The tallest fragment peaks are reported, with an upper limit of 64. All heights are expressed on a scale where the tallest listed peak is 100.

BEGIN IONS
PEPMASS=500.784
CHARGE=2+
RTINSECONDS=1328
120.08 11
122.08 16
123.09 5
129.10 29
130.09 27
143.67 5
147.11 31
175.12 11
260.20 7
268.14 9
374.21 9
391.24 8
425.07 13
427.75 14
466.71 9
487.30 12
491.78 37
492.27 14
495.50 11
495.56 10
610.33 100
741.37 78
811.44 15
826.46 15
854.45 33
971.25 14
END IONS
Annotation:
147.11 → y1 +K
260.20 → y2 +L
391.24 → y3 +M
610.33 → b5
741.37 → b6 +M
854.45 → b7 +L
129.10 → y1-18
130.09 → y1-17
374.21 → y3-17
268.14 → b2-17
826.46 → a7
491.78 → p-18^2
492.27 → p-17^2
Peptide candidates: {"QRPLDMLK": 0.90}
Mods: none; Monoisotopic mass: 999.5535 Da; Share of listed intensity explained: 73%; Protein: Uncharacterized protein (SS50377_12328, V6M2Z3); Location: 88-95

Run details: Species sampled: Spironucleus salmonicida. The sample: extract: native anti-HA co-immunoprecipitation eluate. The proteins were cleaved with trypsin. Data acquired on Orbitrap Fusion Lumos.